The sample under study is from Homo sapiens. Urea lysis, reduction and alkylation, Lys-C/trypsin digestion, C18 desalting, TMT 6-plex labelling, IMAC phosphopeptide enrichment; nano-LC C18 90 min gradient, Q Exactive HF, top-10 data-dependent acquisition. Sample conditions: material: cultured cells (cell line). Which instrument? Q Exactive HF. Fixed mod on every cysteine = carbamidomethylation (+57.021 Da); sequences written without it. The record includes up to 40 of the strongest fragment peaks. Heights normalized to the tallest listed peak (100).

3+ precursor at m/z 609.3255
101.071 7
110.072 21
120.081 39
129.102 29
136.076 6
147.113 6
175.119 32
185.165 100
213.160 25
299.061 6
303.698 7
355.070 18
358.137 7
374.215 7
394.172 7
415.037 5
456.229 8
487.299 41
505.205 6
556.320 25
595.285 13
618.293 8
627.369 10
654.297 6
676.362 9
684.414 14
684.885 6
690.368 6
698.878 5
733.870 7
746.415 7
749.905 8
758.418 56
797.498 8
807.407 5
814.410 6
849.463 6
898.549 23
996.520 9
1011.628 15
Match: LVFDNQLTIKS[Phospho]PSKR (99%)
Mods: phosphorylation on S11 | Calculated monoisotopic mass: 1824.9499 Da | Precursor error: +2.6 ppm | Bond coverage: 7 of 14 | Source protein: Cell division control protein 6 homolog (CDC6, Q99741) | Taxon: Homo sapiens | Neutral mass: 1824.955 Da
Peak annotations:
175.12 y1
487.30 y4
654.30 y5
996.52 y8
676.36 y11++
733.87 y12++
807.41 y13++
213.16 b2
556.32 y5-H3PO4
684.41 y6-H3PO4
797.50 y7-H3PO4
898.55 y8-H3PO4
1011.63 y9-H3PO4
627.37 y11-H3PO4++
684.89 y12-H3PO4++
758.42 y13-H3PO4++
185.17 a2
358.14 int. DNQ
505.21 int. FDNQ
101.07 imm(Q)
120.08 imm(F)